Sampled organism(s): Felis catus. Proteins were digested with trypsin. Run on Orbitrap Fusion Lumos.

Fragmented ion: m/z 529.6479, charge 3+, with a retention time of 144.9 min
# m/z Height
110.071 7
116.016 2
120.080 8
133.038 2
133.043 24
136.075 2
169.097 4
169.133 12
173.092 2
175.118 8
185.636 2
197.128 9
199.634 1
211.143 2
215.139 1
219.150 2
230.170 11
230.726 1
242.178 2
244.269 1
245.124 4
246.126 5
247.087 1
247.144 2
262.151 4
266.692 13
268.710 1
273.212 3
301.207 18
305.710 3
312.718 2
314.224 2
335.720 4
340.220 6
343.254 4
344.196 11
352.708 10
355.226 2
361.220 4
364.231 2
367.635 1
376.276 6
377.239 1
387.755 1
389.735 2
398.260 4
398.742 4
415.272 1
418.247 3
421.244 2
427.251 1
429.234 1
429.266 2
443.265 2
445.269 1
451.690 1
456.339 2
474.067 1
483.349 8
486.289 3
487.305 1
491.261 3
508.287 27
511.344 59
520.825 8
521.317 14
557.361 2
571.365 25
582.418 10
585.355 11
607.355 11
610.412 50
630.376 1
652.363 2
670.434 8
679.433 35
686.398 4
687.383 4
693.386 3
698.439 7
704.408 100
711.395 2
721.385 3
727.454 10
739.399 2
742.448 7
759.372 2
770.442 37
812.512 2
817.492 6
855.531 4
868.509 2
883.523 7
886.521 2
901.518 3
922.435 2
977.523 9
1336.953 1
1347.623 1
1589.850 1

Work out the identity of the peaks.
175.118 y1 +R
262.151 y2 +S
361.220 y3 +V
508.287 y4 +F
607.355 y5 +V
704.408 y6 +P
352.708 y6(2+)
817.492 y7 +L
977.523 y8 +C(+57.02)
301.207 b1 +(+229.16)-A
398.260 b2 +P
511.344 b3 +L
610.412 b4 +V
770.442 b5 +C(+57.02)
883.523 b6 +L
245.124 y2-17
344.196 y3-17
491.261 y4-17
686.398 y6-18
687.383 y6-17
273.212 a1
483.349 a3
582.418 a4
742.448 a5
855.531 a6
169.133 int. PV-28
197.128 int. PV
211.143 int. PL
219.150 int. VF-28
247.144 int. VF
443.265 int. PVFV
120.080 imm F
133.043 imm C(cam)
230.170 intact tag

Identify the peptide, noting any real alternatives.
(+229.16)-APLVC(+57.02)LPVFVSR (99%)

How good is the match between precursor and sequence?
Expected m/z 529.6478; deviation +0.1 ppm.

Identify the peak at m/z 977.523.
The annotation at m/z 977.523 is y8, which stands for the last 8 residues (CLPVFVSR), charge 1+.

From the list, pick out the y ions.
y1, y2, y3, y4, y5, y6, y7 and y8.